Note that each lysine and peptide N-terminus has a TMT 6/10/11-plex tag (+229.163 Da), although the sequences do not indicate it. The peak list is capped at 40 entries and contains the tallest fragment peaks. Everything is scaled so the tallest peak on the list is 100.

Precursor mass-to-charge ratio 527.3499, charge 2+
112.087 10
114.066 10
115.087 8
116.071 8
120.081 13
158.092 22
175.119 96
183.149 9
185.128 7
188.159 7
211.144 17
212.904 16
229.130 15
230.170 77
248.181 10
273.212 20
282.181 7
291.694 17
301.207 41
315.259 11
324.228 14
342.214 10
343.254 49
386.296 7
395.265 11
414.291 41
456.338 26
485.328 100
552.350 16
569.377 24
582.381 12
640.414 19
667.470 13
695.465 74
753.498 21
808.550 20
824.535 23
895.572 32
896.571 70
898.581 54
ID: ALAPLLAR (confidence 99%)
Chemical formula: C46[13C]4H89N12[15N]O11; Theoretical neutral mass: 1052.6909 Da; Precursor mass error: -5.4 ppm; Intensity explained: 66%; Cleavages seen: 7 of 7; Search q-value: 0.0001; Observed mass: 1052.685 Da; Stretches of unproven order: none
Peak identities:
* 112.09 = Imm-R-NH3
* 158.09 = y1-NH3
* 175.12 = y1
* 183.15 = int PL-CO
* 185.13 = int LA
* 211.14 = int PL
* 229.13 = y2-NH3
* 230.17 = whole tag
* 273.21 = a1
* 282.18 = int LAP
* 301.21 = b1
* 324.23 = int PLL
* 342.21 = y3-NH3
* 386.30 = a2
* 395.27 = int LAPL
* 414.29 = b2
* 485.33 = b3
* 552.35 = y5-NH3
* 569.38 = y5
* 582.38 = b4
* 640.41 = y6
* 667.47 = a5
* 695.47 = b5
* 753.50 = y7
* 808.55 = b6

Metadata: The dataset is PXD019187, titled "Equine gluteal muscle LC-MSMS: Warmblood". Species of origin: Equus caballus. Conditions of this sample: strain: Warmblood; material: gluteus medius muscle; mixed groups: myofibrillar myopathy and control horses in one TMT10 set; extract: RIPA buffer protein extract, tryptic peptides. The enzyme used for digestion was trypsin. The experiment used Q Exactive HF as its mass spectrometer.